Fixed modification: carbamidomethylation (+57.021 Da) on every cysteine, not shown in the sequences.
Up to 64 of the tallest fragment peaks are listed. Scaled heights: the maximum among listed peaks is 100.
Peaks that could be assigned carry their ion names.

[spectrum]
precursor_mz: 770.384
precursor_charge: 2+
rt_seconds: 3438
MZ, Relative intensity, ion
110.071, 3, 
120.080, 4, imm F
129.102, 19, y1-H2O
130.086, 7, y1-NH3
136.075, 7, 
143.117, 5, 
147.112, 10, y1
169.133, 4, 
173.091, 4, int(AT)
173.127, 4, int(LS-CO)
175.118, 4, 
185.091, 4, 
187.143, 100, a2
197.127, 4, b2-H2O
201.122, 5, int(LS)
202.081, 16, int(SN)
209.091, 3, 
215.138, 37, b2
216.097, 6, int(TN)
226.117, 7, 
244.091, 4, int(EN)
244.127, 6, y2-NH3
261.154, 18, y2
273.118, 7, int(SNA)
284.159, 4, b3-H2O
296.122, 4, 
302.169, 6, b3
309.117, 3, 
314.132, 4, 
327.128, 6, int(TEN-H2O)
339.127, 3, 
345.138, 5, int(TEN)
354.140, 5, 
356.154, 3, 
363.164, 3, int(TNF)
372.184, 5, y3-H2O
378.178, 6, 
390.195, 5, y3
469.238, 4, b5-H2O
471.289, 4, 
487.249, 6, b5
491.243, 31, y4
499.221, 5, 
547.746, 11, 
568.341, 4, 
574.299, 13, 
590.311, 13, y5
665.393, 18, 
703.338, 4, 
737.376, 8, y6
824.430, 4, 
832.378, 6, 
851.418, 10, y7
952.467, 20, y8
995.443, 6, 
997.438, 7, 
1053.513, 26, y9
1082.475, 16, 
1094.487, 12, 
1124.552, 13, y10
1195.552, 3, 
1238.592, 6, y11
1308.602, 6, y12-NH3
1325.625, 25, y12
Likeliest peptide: TLSNATTNFVTENK
Assignment confidence: 99%
Cleavages seen: 12 of 13
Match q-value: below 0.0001
Protein: Family with sequence similarity 49 member A (CYRIA, A0A671VKU8)
Residues: 222-235
Measured neutral mass: 1538.753 Da
Order not shown by the fragments: T1-L2

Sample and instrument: The sample comes from Sparus aurata. Sample conditions: material: skin mucus; treatment: hypoxia. Proteins were digested with trypsin. Spectrometer: Q Exactive.